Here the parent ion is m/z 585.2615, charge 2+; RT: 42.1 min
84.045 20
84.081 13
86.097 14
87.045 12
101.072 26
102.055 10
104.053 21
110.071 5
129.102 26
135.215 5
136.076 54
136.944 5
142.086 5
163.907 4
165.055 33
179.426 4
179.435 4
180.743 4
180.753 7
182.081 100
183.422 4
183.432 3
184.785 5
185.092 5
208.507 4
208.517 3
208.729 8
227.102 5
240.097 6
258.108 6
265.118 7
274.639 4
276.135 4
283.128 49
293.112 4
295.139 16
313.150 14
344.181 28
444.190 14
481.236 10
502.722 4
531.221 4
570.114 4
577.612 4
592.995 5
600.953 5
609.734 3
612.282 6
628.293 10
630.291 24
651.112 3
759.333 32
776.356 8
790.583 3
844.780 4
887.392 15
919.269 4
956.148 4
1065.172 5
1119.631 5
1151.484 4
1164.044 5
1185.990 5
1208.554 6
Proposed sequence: MPSQSVEQTY (secure)
Formula: C49H76N12O19S | Source protein: AF4/FMR2 family member 1 (AFF1, P51825) | Taxon: Homo sapiens | Residues the ladder does not order: M1-Q4
Ions assigned:
84.045 20 immonium E-H2O
84.081 13 ?
86.097 14 ?
87.045 12 ?
101.072 26 immonium Q
102.055 10 immonium E
104.053 21 immonium M
110.071 5 ?
129.102 26 ?
135.215 5 ?
136.076 54 immonium Y
136.944 5 ?
142.086 5 ?
163.907 4 ?
165.055 33 ?
179.426 4 ?
179.435 4 ?
180.743 4 ?
180.753 7 ?
182.081 100 y1
183.422 4 ?
183.432 3 ?
184.785 5 ?
185.092 5 PS internal
208.507 4 ?
208.517 3 ?
208.729 8 ?
227.102 5 ?
240.097 6 EQ-H2O internal
258.108 6 EQ internal
265.118 7 y2-H2O
274.639 4 ?
276.135 4 ?
283.128 49 y2
293.112 4 ?
295.139 16 PSQ-H2O internal
313.150 14 PSQ internal
344.181 28 ?
444.190 14 b4
481.236 10 ?
502.722 4 ?
531.221 4 b5
570.114 4 ?
577.612 4 ?
592.995 5 ?
600.953 5 ?
609.734 3 ?
612.282 6 b6-H2O
628.293 10 PSQSVE internal
630.291 24 b6
651.112 3 ?
759.333 32 b7
776.356 8 ?
790.583 3 ?
844.780 4 ?
887.392 15 b8
919.269 4 ?
956.148 4 ?
1065.172 5 ?
1119.631 5 ?
1151.484 4 ?
1164.044 5 ?
1185.990 5 ?
1208.554 6 ?

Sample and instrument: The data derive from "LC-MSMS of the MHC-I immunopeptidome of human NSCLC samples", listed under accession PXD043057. The sample is from Homo sapiens. Experimental condition: material: lung tumor tissue; clinical group: non-small cell lung carcinoma; extract: MHC class I immunoprecipitation (W6/32), eluted peptides. The peptides were not produced by a protease digestion step. These spectra were measured on orbitrap.